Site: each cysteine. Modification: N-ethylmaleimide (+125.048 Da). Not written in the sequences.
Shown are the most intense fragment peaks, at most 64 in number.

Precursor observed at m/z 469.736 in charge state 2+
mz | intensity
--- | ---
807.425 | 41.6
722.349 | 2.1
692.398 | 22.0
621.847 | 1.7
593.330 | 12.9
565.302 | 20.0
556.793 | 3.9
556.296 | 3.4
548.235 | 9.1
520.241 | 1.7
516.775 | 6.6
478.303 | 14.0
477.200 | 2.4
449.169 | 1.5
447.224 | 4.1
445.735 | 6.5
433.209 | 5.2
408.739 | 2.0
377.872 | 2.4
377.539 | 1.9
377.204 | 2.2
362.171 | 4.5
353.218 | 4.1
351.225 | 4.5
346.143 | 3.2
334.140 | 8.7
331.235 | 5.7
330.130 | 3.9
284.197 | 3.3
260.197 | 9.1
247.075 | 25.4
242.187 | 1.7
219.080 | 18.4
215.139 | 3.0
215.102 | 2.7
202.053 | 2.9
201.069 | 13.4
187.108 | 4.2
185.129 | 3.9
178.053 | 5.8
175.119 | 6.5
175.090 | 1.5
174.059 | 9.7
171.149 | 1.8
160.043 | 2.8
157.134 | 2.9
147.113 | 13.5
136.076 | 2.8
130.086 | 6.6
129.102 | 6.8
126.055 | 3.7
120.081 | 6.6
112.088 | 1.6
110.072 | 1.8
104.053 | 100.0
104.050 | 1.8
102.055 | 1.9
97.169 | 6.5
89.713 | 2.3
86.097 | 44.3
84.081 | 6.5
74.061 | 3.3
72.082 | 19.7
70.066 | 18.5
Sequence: MDVDFAIK
Posterior probability: 99%
Other possibilities: n/a
Share of listed intensity explained: 70%
Bond coverage: 7 of 7
From protein: Glucosidase II subunit alpha (GCS2alpha, Q7KMM4)
Residues: 913-920
Protein's organism: Drosophila melanogaster
Observed mass: 937.457 Da
Stretches of unproven order: none
Matched peaks:
72.08,V immonium
84.08,K-NH3 immonium
86.10,L/I immonium
104.05,M immonium
120.08,F immonium
129.10,y1-H2O+
130.09,y1-NH3+
147.11,y1+
157.13,internal AI-CO
185.13,internal AI
187.11,internal DV-CO
215.10,internal DV
219.08,a2+
242.19,y2-H2O+
247.08,b2+
260.20,y2+
330.13,internal DVD
331.24,y3+
334.14,internal DFA
346.14,b3+
362.17,internal VDF
433.21,internal VDFA
447.22,internal DFAI
477.20,internal DVDF
478.30,y4+
593.33,y5+
692.40,y6+
807.43,y7+

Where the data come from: Sample from Drosophila melanogaster. Sample details: strain: S2R+; material: cells; genotype: control knockdown (lacZ dsRNA). The peptides result from digestion with trypsin. Acquired on Q Exactive Plus with HCD.